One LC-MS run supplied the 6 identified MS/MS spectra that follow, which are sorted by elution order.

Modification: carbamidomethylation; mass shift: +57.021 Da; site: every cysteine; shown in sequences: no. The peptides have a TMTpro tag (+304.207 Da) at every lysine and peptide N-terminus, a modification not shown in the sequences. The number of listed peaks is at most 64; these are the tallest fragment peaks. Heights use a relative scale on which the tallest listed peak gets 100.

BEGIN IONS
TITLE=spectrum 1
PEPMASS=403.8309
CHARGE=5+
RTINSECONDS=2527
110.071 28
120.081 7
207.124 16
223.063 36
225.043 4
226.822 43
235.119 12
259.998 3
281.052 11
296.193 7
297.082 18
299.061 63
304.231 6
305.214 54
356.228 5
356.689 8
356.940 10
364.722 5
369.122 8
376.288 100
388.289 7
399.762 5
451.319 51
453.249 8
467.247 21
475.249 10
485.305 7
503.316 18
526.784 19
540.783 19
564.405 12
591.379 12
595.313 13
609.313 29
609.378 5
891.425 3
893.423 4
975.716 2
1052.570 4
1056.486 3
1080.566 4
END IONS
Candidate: TRPCNFHPHLK, 0.98
Peak labels:
immonium H 110.071
immonium F 120.081
tag ion 305.214
y4++ 399.762
y1 451.319
b5++ 467.247
b6++ 540.783
y2 564.405
b7++ 609.313
a6 1052.570
b6 1080.566

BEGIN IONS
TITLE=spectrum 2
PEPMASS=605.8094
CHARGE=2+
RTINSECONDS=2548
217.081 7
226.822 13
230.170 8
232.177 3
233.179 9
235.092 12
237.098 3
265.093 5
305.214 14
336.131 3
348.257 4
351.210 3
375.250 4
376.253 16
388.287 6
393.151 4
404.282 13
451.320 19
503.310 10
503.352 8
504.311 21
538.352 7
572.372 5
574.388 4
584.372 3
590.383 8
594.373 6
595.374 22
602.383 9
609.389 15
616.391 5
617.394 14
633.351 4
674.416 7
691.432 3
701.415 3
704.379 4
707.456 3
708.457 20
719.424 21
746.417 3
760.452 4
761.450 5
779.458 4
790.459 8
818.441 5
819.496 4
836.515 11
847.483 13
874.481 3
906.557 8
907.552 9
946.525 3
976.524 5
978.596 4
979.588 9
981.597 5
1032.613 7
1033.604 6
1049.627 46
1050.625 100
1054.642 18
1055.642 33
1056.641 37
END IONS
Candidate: VVSEAGESE, 0.90
Peak labels:
y2-H2O 217.081
y2 235.092
tag ion 305.214
b1 404.282
b2 503.352
b3-H2O 572.372
b3 590.383
a4 691.432
b4-H2O 701.415
b4 719.424
b5 790.459
b6 847.483
b7 976.524

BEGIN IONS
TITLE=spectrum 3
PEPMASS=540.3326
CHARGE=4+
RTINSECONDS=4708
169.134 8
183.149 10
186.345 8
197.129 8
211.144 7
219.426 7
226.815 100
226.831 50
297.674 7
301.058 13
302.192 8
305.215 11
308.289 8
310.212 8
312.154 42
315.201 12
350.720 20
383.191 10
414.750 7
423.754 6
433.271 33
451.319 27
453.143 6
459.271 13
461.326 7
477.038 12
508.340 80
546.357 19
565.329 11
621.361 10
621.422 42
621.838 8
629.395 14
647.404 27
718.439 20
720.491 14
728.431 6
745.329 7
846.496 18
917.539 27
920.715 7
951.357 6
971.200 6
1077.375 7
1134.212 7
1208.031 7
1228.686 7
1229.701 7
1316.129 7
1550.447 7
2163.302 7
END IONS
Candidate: QLTAQAPVDPIVLGK, 0.99
Peak labels:
tag ion 305.215
int. PIV 310.212
int. PVD 312.154
int. APVD 383.191
b1 433.271
y1 451.319
y2 508.340
b2 546.357
int. PVDPIV 621.361
y3 621.422
b3-H2O 629.395
b3 647.404
b4 718.439
y4 720.491
b5 846.496
b6 917.539
b9 1228.686

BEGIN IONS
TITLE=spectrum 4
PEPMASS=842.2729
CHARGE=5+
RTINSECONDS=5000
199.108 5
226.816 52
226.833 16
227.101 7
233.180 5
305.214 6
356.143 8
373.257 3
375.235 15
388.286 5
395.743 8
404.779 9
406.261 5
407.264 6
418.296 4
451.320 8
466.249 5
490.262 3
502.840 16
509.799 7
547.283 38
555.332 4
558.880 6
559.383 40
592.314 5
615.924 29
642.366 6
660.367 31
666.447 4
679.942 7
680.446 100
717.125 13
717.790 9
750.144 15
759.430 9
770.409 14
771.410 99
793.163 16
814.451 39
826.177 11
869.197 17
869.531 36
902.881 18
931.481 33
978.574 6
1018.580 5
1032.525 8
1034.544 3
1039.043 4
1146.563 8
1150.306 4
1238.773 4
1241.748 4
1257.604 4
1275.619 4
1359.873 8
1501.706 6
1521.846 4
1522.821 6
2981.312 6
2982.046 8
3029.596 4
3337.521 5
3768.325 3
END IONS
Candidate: AKPVLLEPIM(+15.99)KVEVETPEENTGDVIGDLSR, 0.99
Peak labels:
int. TP 199.108
int. EP 227.101
tag ion 305.214
int. PEE 356.143
y3 375.235
b2++ 404.779
y9++ 466.249
y4 490.262
b4++ 502.840
y5 547.283
b5++ 559.383
b6++ 615.924
y6-H2O 642.366
y6 660.367
b7++ 680.446
b11+++ 717.125
b12+++ 750.144
y7 759.430
b13+++ 793.163
b14+++ 826.177
b15+++ 869.197
b15+++ iso1 869.531
b16+++ 902.881
y9 931.481
y10 1032.525
y11 1146.563
b23+++ 1150.306
b14++ 1238.773
y12-H2O 1257.604
y12 1275.619
b7 1359.873
y14 1501.706

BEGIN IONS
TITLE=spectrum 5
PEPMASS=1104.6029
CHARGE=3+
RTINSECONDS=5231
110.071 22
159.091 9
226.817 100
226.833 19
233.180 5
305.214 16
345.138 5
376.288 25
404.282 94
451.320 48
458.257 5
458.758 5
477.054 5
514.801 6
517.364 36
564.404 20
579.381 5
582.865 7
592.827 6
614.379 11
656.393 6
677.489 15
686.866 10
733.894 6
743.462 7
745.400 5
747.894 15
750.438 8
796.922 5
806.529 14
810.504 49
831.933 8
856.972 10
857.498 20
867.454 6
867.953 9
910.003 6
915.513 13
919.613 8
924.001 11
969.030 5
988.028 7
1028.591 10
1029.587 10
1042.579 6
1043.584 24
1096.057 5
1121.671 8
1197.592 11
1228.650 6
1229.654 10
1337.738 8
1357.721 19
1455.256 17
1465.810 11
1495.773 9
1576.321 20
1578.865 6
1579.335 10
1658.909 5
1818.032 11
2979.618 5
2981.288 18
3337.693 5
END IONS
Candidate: VLPENWWQHPAALGATDSDIEIIK, 0.99
Peak labels:
immonium H 110.071
immonium W 159.091
tag ion 305.214
int. GATD 345.138
a1 376.288
b1 404.282
y1 451.320
b2 517.364
y2 564.404
y3 677.489
b4 743.462
b9++ 747.894
y4 806.529
b11++ 831.933
b5 857.498
b12++ 867.454
b12++ iso1 867.953
y5 919.613
b13++ 924.001
y16-H2O++ 969.030
b15++ 988.028
b6 1043.584
b17++ 1096.057
y7 1121.671
b7 1229.654
y9 1337.738
b8 1357.721
y11 1465.810
y12 1578.865
y15 1818.032

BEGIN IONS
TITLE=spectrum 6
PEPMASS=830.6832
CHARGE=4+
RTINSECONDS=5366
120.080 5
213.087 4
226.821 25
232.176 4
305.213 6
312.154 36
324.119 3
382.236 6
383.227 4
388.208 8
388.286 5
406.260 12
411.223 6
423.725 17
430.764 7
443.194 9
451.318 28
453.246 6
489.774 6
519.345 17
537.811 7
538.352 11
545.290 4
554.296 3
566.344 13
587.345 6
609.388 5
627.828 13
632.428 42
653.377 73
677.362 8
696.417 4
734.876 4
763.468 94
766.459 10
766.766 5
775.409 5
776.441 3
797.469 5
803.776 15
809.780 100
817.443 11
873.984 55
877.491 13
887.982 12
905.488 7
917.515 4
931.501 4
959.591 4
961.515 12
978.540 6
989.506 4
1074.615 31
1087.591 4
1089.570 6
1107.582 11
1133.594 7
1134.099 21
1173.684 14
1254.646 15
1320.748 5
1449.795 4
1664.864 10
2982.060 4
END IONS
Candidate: MGPGQALQLFDGSNQVFDAEITSASK, 0.90
Peak labels:
immonium F 120.080
tag ion 305.213
y1 451.318
y2 538.352
y3 609.388
y4 696.417
b5 775.409
y5 797.469
b8 1087.591

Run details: The proteins had been digested by trypsin. Spectra were acquired on Orbitrap Fusion Lumos.